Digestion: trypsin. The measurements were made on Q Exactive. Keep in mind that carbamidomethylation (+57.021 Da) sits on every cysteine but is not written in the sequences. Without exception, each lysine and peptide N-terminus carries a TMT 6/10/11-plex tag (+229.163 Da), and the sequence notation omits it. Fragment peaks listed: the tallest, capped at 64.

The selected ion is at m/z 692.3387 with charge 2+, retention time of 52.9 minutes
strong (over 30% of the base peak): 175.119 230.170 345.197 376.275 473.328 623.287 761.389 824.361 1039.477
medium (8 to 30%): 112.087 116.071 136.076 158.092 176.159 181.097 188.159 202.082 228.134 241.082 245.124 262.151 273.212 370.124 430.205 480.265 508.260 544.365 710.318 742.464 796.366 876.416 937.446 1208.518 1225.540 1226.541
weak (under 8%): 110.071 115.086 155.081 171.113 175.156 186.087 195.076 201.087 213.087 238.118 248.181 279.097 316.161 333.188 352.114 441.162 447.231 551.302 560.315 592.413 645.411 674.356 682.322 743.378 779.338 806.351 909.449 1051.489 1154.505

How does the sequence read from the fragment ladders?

Given a precursor m/z of 692.3387 and a charge of 2+, the neutral mass equals 1382.663 Da.

y-ion ladder, read starting at the C-terminus, from H2O plus a proton (19.018):
y1 175.119: +156.101 = R
y2 262.151: +87.032 = S
y3 333.188: +71.037 = A
y4 447.231: +114.043 = N
y5 560.315: +113.084 = L/I
y6 674.356: +114.041 = N
y7 761.389: +87.033 = S
y8 876.416: +115.027 = D
y9 1039.477: +163.061 = Y
From the last y ion to the intact peptide (MH+): 344.19 = D with the terminal +229.16

b series, read from the N-terminus, starting from a proton (1.007):
b1 345.197: +344.190 = D with the terminal +229.16
b2 508.260: +163.063 = Y
b3 623.287: +115.027 = D
b4 710.318: +87.031 = S
b5 824.361: +114.043 = N
b6 937.446: +113.085 = L/I
b7 1051.489: +114.043 = N
Final b -> MH+ less water: 314.17 = a gap, left open

Assigned peptide DYDSNLNASR, theoretical mass 1382.663 Da. These steps cannot tell L from I.

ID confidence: high, 99%
Peak annotations: b5+ = 824.36, intact tag = 230.17, b3+ = 623.29, y7+ = 761.39, y1+ = 175.12, b1+ = 345.20, y9+ = 1039.48, y1-NH3+ = 158.09, y2+ = 262.15, b4+ = 710.32, a5+ = 796.37, imm Y = 136.08, y2-NH3+ = 245.12, b6+ = 937.45, b2+ = 508.26, a2+ = 480.27, SN internal = 202.08, imm R-NH3 = 112.09, y4-NH3+ = 430.21, NL internal = 228.13, y8+ = 876.42, b7+ = 1051.49, a6+ = 909.45, y4+ = 447.23, b5-H2O+ = 806.35, y3+ = 333.19, YD internal = 279.10, y5+ = 560.32, NA internal = 186.09, y7-H2O+ = 743.38, a4+ = 682.32, y6+ = 674.36, y3-NH3+ = 316.16